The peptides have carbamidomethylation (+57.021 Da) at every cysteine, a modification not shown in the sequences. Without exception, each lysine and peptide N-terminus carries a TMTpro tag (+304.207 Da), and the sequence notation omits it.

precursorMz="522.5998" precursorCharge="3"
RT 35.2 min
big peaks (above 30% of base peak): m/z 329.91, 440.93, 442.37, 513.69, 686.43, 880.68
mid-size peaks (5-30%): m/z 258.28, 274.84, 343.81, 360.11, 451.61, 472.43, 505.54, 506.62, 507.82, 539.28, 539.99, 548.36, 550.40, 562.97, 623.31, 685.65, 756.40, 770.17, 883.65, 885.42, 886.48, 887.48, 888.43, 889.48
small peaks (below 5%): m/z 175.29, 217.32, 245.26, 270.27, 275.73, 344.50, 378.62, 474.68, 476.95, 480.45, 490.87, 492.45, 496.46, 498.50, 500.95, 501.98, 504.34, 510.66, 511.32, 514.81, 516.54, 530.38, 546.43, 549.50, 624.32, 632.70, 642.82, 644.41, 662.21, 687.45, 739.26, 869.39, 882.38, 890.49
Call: HPFPCPTSYR
Probability correct: 80%
Measured neutral mass: 1564.778 Da
Annotation: y1 175.29, y5 623.31, y7 880.68, y7^2 440.93, y9^2 562.97, b1 442.37, b2 539.28, b3 686.43, b3^2 343.81, b5^2 472.43, y8-18^2 505.54, y5 iso1 624.32, b3 iso1 687.45

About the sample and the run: This one is from Homo sapiens. Digestion was done with trypsin. Spectra from Orbitrap Fusion Lumos, fragmentation method CID. Low-resolution MS/MS; allow 0.5 m/z on fragment masses.